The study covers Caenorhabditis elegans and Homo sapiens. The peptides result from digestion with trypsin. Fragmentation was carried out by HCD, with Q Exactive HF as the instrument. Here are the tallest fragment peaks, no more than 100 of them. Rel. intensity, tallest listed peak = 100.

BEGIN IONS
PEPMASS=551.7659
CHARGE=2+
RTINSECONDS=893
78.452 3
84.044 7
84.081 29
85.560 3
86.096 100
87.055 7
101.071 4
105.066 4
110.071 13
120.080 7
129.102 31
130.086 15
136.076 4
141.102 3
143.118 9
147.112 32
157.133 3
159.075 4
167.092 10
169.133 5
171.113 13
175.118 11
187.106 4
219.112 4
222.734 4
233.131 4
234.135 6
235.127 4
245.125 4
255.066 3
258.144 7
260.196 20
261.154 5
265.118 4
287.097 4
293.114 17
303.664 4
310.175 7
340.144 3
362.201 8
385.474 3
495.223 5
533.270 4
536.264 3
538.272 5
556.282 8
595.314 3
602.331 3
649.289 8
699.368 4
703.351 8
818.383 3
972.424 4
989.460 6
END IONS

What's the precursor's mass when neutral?
In daltons, 1101.517, from (m/z − 1.00728) × 2.

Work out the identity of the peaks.
147.11 (y1 +K), 261.15 (y2 +N), 362.20 (y3 +T), 556.28 (y4 +H(cam)), 703.35 (y5 +F), 818.38 (y6 +D), 495.22 (y8++ +GN), 171.11 (b2 +LG), 129.10 (y1-H2O), 130.09 (y1-NH3), 538.27 (y4-H2O), 972.42 (y8-NH3), 143.12 (a2), 287.10 (int(GND)), 84.08 (imm K-NH3), 86.10 (imm L/I), 87.06 (imm N), 110.07 (imm H), 120.08 (imm F)

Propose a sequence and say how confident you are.
LGNDFH(cam)TNK
Match probability: 90%

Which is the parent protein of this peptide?
Small ribosomal subunit protein eS17 (RPS17, P08708, Homo sapiens), residues 24 to 32.

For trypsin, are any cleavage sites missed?
No.

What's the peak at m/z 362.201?
You are looking at y3 at m/z 362.201, which corresponds to the last 3 residues (TNK), charge 1+.